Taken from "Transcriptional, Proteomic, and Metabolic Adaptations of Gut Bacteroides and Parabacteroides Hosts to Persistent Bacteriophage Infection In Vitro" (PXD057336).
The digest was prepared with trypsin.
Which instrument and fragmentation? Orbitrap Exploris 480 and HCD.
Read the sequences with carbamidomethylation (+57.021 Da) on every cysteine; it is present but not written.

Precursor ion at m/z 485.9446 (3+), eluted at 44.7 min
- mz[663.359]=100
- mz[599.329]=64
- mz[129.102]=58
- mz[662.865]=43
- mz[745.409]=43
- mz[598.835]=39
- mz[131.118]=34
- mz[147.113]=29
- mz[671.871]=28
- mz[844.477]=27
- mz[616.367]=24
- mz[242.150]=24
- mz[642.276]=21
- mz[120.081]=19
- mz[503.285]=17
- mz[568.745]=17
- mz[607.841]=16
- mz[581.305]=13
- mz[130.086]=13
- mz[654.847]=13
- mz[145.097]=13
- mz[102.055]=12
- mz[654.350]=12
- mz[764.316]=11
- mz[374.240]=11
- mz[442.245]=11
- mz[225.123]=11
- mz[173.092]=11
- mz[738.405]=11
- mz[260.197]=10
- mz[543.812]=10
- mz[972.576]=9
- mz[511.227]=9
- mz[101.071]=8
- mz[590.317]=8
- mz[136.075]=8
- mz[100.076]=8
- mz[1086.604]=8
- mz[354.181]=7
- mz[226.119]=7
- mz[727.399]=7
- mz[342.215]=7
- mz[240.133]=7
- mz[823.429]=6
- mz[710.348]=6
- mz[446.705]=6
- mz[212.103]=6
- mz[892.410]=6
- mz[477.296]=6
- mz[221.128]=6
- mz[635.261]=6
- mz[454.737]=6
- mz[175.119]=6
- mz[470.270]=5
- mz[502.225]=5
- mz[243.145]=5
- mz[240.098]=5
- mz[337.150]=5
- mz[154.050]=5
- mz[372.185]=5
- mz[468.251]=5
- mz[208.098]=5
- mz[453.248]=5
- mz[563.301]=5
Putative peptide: IQQNKVEIENLK - 99%
Modified residues: none
Chemical formula: C63H110N18O21
Calculated mass: 1454.8093 Da
Precursor error: +1.8 ppm
Explained intensity: 58%
Bonds covered: 11 of 11
Precursor neutral mass: 1454.812 Da
Peak assignments: 101.07 immonium Q; 102.06 immonium E; 129.10 y1-H2O; 130.09 y1-NH3; 147.11 y1; 225.12 b2-NH3; 242.15 b2; 243.15 NK internal; 260.20 y2; 342.22 a3; 374.24 y3; 470.27 QNKV internal; 503.29 y4; 543.81 y9^2+; 598.84 y10-H2O^2+; 607.84 y10^2+; 616.37 y5; 662.87 y11-H2O^2+; 663.36 y11-NH3^2+; 671.87 y11^2+; 727.40 y6-H2O; 745.41 y6; 823.43 b7-NH3; 844.48 y7; 972.58 y8